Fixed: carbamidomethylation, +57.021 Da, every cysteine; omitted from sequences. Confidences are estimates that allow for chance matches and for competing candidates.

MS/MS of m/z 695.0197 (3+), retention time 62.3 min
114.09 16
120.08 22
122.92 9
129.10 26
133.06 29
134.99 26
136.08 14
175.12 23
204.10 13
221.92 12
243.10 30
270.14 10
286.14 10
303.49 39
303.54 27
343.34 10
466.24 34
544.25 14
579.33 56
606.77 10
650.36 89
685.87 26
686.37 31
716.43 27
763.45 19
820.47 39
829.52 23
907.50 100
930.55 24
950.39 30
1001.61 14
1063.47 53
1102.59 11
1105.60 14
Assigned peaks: 175.12 -> y1, 466.24 -> y3, 579.33 -> y4, 650.36 -> y5, 763.45 -> y6, 820.47 -> y7, 907.50 -> y8, 286.14 -> b3, 950.39 -> b8, 1063.47 -> b9, 120.08 -> immonium F, 136.08 -> immonium Y
Peptide call: DGLFHYGCLLSGLALYQR [confident]
Modified residues: only the fixed ones
Molecular formula: C95H143N25O26S
Precursor mass error: +0.8 ppm
Cleavages seen: 10 of 17
Protein match: PilZ domain-containing protein (KB449_19835, A0ABT6TKY5)

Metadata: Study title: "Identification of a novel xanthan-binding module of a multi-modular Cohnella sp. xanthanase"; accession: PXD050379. organism=Cohnella sp. The sample: strain: 56 VKM B-36720; genome: JAZDQE000000000; material: culture supernatant (secretome); extract: in-gel tryptic digest. enzyme=trypsin. Instrument and fragmentation method: Q Exactive HF, HCD.